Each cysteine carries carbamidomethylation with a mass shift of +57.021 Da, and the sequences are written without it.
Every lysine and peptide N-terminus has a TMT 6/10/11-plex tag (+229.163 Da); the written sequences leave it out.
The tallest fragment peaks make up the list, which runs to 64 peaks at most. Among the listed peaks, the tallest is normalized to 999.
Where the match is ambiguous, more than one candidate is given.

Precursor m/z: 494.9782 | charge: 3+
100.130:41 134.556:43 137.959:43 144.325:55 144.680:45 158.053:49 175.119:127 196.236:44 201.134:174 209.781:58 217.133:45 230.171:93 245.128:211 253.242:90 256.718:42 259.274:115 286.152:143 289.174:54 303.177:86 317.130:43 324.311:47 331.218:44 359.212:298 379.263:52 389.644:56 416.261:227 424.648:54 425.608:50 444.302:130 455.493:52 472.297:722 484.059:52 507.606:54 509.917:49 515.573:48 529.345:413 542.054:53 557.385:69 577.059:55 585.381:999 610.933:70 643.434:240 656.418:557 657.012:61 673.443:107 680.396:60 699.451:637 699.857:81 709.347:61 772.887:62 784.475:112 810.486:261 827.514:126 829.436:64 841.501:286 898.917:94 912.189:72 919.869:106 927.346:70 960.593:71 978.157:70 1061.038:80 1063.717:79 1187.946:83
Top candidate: ELLAQGLLLQR (99%)
Chemical formula: C64[13C]4H120N17[15N]O18
Calculated mass: 1481.9133 Da
Precursor error: -0.3 ppm
Intensity explained: 62%
From protein: Eukaryotic translation initiation factor 3 subunit C (MGAL_10B020145, A0A8B6D4L3)
Protein positions: 601-611
Species: Mytilus galloprovincialis
Neutral mass: 1481.913 Da
Stretches of unproven order: none
Fragment assignments:
175.119  y1
303.177  y2
416.261  y3
529.345  y4
699.451  y6
827.514  y7
359.212  b1
472.297  b2
585.381  b3
656.418  b4
784.475  b5
841.501  b6
286.152  y2-NH3
810.486  y7-NH3
331.218  a1
444.302  a2
557.385  a3
230.171  intact tag

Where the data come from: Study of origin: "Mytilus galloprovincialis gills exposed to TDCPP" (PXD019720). The biological source of the sample is Mytilus galloprovincialis. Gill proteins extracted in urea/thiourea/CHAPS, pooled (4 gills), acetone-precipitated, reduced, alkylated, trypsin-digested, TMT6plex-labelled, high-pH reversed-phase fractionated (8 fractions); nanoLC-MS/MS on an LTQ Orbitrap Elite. Sample details: run type: fraction series; material: gills; mixed conditions: control, solvent control (acetone) and TDCPP 10 µg/L at 7 and 28 days; extract: high pH reversed-phase peptide fraction; fraction: fraction 7. Digested with trypsin. MS used: LTQ Orbitrap Elite.